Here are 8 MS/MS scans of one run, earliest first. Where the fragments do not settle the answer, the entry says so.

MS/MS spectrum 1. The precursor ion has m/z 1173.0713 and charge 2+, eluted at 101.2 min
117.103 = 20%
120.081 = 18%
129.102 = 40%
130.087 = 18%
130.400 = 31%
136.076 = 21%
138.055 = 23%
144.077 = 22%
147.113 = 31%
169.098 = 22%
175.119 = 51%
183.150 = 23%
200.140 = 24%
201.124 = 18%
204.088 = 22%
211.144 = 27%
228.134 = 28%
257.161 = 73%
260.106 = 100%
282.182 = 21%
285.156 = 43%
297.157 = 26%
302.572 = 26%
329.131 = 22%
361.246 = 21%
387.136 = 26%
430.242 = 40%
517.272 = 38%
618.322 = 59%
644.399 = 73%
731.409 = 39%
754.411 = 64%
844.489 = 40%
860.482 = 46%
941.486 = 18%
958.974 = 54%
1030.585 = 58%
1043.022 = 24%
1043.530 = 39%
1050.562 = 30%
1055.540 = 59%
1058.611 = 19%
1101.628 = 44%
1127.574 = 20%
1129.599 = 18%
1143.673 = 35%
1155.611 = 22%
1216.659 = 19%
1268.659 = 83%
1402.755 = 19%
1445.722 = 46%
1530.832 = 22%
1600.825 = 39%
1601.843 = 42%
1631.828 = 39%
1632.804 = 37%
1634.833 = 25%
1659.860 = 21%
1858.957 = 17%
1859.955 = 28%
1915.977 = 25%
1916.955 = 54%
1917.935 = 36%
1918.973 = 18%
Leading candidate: VC[Carbamidomethyl]PAPC[Carbamidomethyl]EGAC[Carbamidomethyl]VLGISEPSVTIK isolated at M+1, firm, 99%
Mods: carbamidomethylation on C2, carbamidomethylation on C6 and carbamidomethylation on C10; Molecular formula: C99H166N26O33S3; Backbone bonds with an ion: 11 of 21; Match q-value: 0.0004; Order taken from the database: V1-C2, P3-A4, P5-C6, G8-A9, C10-V11, G13-I14, S15-E16, P17-V19, T20-I21
Labelled peaks: y1-H2O at 129.10 | y1-NH3 at 130.09 | y1 at 147.11 | b2 at 260.11 | int. C[Carbamidomethyl]PA at 329.13 | y3 at 361.25 | int. PC[Carbamidomethyl]E at 387.14 | y6 at 644.40 | y8 at 860.48 | y18²⁺ at 958.97 | y10 at 1030.59 | y20²⁺ at 1043.02 | y20²⁺ iso1 at 1043.53 | y11 at 1143.67 | y13 at 1402.76 | y15 at 1530.83 | y16 at 1659.86 | y18 at 1916.96

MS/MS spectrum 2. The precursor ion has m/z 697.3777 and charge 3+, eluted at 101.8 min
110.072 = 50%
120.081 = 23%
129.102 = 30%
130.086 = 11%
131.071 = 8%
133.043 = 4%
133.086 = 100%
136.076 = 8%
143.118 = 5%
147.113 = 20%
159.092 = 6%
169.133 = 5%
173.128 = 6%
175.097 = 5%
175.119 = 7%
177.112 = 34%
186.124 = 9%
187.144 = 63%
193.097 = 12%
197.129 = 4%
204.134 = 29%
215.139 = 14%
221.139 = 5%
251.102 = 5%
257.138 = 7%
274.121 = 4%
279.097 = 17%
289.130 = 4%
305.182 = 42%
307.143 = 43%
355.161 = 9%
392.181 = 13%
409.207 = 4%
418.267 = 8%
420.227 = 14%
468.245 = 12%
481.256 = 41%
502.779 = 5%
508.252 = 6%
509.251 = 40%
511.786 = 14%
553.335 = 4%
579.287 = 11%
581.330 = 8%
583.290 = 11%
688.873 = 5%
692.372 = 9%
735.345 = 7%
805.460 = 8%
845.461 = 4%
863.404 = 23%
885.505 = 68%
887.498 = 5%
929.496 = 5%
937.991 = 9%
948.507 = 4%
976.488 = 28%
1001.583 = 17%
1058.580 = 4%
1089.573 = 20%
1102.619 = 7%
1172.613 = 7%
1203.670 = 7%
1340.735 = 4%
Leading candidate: TITGFQTHTTPVLLAFGER isolated at M+1, good, 95%
Mods: none; Molecular formula: C95H149N25O28; Backbone bonds with an ion: 10 of 18; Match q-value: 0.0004; Order taken from the database: T1-I2, T3-T7, P11-V12, F16-E18
Labelled peaks: immonium H at 110.07 | immonium F at 120.08 | y1 at 175.12 | a2 at 187.14 | b2-H2O at 197.13 | b2 at 215.14 | y4 at 508.25 | y4 iso1 at 509.25 | y5 at 579.29 | y6 at 692.37 | y7 at 805.46 | y8-NH3 at 887.50 | y17²⁺ at 937.99 | y9 at 1001.58 | y10 at 1102.62 | y11 at 1203.67 | y12 at 1340.74

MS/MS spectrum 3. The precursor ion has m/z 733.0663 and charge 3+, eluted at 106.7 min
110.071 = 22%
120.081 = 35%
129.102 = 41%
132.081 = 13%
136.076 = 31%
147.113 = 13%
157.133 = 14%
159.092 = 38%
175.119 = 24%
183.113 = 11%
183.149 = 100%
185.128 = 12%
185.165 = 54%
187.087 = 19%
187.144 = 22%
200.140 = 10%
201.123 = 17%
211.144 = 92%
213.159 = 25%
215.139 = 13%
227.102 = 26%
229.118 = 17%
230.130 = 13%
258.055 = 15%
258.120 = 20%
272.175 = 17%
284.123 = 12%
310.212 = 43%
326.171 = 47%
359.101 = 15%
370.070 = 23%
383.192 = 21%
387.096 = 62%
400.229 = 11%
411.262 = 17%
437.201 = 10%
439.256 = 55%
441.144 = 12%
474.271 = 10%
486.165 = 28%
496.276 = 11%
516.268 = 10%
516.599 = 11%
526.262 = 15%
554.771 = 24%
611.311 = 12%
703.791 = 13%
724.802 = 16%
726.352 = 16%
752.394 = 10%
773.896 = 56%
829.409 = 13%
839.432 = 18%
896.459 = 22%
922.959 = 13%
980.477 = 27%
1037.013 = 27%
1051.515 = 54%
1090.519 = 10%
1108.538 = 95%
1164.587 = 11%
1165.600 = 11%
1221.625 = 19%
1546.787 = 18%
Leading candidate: IVPIVEPEVLPDGIHDLE[Carbamidomethyl]R, tentative, 50%; alternatively IVPIVEPEVLPDGIH[Carbamidomethyl]DLER, speculative, 15%; alternatively IVPIVEPEVLPDGIHD[Carbamidomethyl]LER, speculative, 5%
The doubt is over which residue is modified.
Labelled peaks for the leading candidate: immonium H at 110.07 | y1 at 175.12 | a2 at 185.17 | b2 at 213.16 | b3 at 310.21 | int. VEP at 326.17 | int. LPDG at 383.19 | int. PIVE at 439.26 | y3 at 474.27 | y9²⁺ at 554.77 | y10²⁺ at 611.31 | y5 at 726.35 | y13²⁺ at 773.90 | y14-H2O²⁺ at 829.41 | y6 at 839.43 | y7 at 896.46 | y9-H2O at 1090.52 | y9 at 1108.54 | y10 at 1221.63 | y13 at 1546.79

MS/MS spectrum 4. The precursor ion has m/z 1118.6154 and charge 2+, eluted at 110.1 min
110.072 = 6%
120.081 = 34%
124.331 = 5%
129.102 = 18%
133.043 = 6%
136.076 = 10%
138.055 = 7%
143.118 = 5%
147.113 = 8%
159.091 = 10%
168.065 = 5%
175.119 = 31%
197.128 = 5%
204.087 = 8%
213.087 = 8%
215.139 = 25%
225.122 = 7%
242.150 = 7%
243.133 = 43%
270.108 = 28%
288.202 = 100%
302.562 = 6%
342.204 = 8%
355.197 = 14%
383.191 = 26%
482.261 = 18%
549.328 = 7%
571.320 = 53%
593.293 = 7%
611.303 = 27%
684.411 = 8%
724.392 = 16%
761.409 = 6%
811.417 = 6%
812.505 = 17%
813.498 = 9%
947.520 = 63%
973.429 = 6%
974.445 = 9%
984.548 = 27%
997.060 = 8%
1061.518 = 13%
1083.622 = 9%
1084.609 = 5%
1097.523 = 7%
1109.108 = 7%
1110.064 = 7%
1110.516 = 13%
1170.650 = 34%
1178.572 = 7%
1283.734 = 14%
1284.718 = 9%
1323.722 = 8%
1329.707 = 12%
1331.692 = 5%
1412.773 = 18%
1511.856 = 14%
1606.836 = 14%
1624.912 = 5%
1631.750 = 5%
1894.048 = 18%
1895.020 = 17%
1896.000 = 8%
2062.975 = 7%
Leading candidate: EIVPGDIVEISVGDKIPADIR isolated at M+1, firm, 99%
Mods: none; Molecular formula: C99H167N25O33; Backbone bonds with an ion: 14 of 20; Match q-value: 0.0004; Order taken from the database: E1-I2, P4-D6, G13-D14, P17-D19
Labelled peaks: y1 at 175.12 | int. VP at 197.13 | a2 at 215.14 | b2-H2O at 225.12 | b2 at 243.13 | int. PGD at 270.11 | y2 at 288.20 | b3 at 342.20 | int. PGDI at 383.19 | int. PGDIV at 482.26 | y5 at 571.32 | b6-H2O at 593.29 | b6 at 611.30 | y6 at 684.41 | b7 at 724.39 | y7 at 812.51 | y18²⁺ at 947.52 | y9 at 984.55 | y19²⁺ at 997.06 | y10 at 1083.62 | precursor-H2O²⁺ at 1109.11 | y11 at 1170.65 | y12 at 1283.73 | y13 at 1412.77 | y14 at 1511.86 | y15 at 1624.91 | y18 at 1894.05

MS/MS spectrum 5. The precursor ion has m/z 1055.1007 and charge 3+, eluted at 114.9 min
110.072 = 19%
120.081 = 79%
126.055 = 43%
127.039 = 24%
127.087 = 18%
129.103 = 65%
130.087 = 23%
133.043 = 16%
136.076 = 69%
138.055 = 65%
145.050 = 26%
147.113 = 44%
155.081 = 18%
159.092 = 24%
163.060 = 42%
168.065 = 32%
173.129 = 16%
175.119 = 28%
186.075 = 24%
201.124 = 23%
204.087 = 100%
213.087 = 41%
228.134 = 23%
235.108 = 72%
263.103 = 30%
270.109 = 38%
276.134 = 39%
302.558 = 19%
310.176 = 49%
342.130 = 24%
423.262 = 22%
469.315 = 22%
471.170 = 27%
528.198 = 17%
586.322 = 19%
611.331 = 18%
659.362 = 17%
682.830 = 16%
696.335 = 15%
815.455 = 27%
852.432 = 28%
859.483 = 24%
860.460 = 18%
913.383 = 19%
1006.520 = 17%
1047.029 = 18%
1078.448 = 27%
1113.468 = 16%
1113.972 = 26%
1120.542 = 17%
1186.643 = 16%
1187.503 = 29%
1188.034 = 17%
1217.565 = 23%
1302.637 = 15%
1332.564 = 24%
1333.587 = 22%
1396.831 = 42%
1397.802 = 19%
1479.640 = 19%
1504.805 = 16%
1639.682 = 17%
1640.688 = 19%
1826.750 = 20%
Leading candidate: DFGPDEEFASLEGEC[Carbamidomethyl]FDYSDHEYIYK isolated at M+1, good, 90%
Mods: carbamidomethylation on C15; Molecular formula: C142H188N30O51S; Backbone bonds with an ion: 12 of 25; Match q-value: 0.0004; Order taken from the database: D1-F2, G3-F8, A9-E12, G13-E14, Y18-D20, H21-E22
Labelled peaks: immonium H at 110.07 | immonium F at 120.08 | y1-H2O at 129.10 | y1-NH3 at 130.09 | immonium C(cam) at 133.04 | immonium Y at 136.08 | y1 at 147.11 | a2 at 235.11 | b2 at 263.10 | int. GPD at 270.11 | y2 at 310.18 | int. PDE at 342.13 | y3 at 423.26 | int. PDEE at 471.17 | y4 at 586.32 | y6 at 852.43 | y14²⁺ at 913.38 | y18²⁺ at 1113.47 | y18²⁺ iso1 at 1113.97 | y9 at 1217.57 | y10 at 1332.56 | y11 at 1479.64 | y12 at 1639.68 | y12 iso1 at 1640.69

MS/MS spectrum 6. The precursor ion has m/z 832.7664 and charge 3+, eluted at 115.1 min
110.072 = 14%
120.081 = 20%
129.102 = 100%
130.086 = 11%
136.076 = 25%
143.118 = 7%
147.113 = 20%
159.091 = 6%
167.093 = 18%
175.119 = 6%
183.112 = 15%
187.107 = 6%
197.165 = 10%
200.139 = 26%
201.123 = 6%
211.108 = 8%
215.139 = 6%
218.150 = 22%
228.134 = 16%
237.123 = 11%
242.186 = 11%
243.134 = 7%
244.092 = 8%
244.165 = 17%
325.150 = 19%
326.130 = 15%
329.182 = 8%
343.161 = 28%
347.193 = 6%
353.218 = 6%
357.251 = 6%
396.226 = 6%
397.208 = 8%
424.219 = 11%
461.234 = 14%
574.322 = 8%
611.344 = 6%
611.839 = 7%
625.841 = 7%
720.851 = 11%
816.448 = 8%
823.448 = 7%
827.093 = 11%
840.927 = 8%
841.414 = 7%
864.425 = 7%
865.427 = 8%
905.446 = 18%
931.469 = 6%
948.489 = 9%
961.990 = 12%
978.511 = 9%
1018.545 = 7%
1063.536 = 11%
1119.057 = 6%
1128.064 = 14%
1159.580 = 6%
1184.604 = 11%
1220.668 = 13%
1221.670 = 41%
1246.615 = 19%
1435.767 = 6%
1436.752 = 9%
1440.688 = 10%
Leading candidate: KLETELQTLH[Carbamidomethyl]SDLDELLNEAK, good, 90%
Mods: carbamidomethylation on H10; Molecular formula: C107H178N28O40; Backbone bonds with an ion: 15 of 20; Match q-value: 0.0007; Order taken from the database: T4-E5, L6-L9, D12-L13
Labelled peaks: immonium H at 110.07 | y1-H2O at 129.10 | y1-NH3 at 130.09 | y1 at 147.11 | y2-H2O at 200.14 | y2-NH3 at 201.12 | y2 at 218.15 | b2 at 242.19 | y3-H2O at 329.18 | y3 at 347.19 | b3-H2O at 353.22 | y4 at 461.23 | y5 at 574.32 | b10²⁺ at 625.84 | y12²⁺ at 720.85 | y7 at 816.45 | precursor-NH3³⁺ at 827.09 | b14²⁺ at 840.93 | b15²⁺ at 905.45 | y8 at 931.47 | y16²⁺ at 948.49 | b16²⁺ at 961.99 | y18²⁺ at 1063.54 | y19-H2O²⁺ at 1119.06 | y19²⁺ at 1128.06 | y10 at 1159.58 | y20²⁺ at 1184.60 | y11 at 1246.62 | y12 at 1440.69

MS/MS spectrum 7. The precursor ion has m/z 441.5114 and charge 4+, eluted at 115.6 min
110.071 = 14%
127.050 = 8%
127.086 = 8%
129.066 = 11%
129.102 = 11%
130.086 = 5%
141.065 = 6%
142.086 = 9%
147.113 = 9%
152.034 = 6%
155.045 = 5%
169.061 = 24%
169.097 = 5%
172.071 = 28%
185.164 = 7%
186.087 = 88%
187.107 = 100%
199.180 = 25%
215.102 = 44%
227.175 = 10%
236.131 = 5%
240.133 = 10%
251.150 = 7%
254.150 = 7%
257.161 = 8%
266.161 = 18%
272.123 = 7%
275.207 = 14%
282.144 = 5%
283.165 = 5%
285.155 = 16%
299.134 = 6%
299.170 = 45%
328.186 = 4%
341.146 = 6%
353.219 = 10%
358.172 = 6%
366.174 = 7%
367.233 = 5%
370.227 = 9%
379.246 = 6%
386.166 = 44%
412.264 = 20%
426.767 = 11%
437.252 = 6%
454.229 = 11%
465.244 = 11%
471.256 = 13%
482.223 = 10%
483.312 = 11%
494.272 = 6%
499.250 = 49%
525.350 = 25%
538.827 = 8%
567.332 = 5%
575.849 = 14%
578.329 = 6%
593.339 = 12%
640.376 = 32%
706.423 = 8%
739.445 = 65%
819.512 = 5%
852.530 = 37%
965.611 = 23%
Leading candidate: DLKPDNLLITALGHIK isolated at M+2, tentative, 40%; alternatively DLKPDN[Deamidated]LLITALGHIK isolated at M+1, speculative, 25%
The extra dalton could be deamidation or an isotope peak.
Labelled peaks for the leading candidate: immonium H at 110.07 | y1-H2O at 129.10 | y1-NH3 at 130.09 | y1 at 147.11 | y7²⁺ at 370.23 | y3-H2O at 379.25 | y8²⁺ at 426.77 | y4-NH3 at 437.25 | y9²⁺ at 483.31 | y7 at 739.45 | y8 at 852.53 | y9 at 965.61

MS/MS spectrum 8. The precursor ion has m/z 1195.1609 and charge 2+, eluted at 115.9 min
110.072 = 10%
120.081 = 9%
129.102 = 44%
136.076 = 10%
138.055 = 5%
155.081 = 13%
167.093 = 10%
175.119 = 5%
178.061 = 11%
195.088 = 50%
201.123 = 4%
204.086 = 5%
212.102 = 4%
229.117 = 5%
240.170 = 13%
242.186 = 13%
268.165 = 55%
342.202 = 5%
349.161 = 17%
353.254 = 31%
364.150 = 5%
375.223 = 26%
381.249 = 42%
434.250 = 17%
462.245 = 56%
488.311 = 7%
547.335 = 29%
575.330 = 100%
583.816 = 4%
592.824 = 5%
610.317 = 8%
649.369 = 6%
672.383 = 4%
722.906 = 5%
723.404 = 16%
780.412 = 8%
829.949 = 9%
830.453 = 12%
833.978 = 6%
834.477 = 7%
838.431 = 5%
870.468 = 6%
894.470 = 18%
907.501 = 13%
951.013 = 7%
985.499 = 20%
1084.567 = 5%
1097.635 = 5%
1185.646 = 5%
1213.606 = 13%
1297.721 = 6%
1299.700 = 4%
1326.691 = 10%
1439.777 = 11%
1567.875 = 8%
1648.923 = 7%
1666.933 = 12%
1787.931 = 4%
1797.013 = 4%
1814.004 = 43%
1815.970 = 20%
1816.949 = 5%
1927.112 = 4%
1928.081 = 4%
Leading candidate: GHPGIIPPNSTLIFDVELLKVE isolated at M+1, firm, 99%
Mods: none; Molecular formula: C111H178N26O32; Backbone bonds with an ion: 13 of 21; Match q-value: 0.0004; Order taken from the database: G1-H2, P3-G4, P8-L12, K20-E22
Labelled peaks: immonium H at 110.07 | immonium F at 120.08 | int. PG at 155.08 | a2 at 167.09 | b2 at 195.09 | int. PN at 212.10 | y2-H2O at 229.12 | int. LK at 242.19 | int. PGI at 268.17 | int. VEL at 342.20 | b4 at 349.16 | y3 at 375.22 | int. PGII at 381.25 | a5 at 434.25 | b5 at 462.25 | y4 at 488.31 | a6 at 547.34 | b6 at 575.33 | b12-H2O²⁺ at 583.82 | b12²⁺ at 592.82 | int. PPNSTL at 610.32 | b13²⁺ at 649.37 | b7 at 672.38 | b14²⁺ at 722.91 | b14²⁺ iso1 at 723.40 | b15²⁺ at 780.41 | b16²⁺ at 829.95 | b16²⁺ iso1 at 830.45 | b17²⁺ at 894.47 | y16²⁺ at 907.50 | b18²⁺ at 951.01 | precursor-H2O²⁺ at 1185.65 | b13 at 1297.72 | b17 at 1787.93 | y16 at 1814.00

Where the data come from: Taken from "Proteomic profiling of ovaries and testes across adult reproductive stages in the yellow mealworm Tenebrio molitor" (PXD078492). The sample was obtained from Tenebrio molitor. Recorded for this sample: material: ovary; time: 1 days post-eclosion. Protease: trypsin. MS instrument: Q Exactive HF | fragmentation: HCD.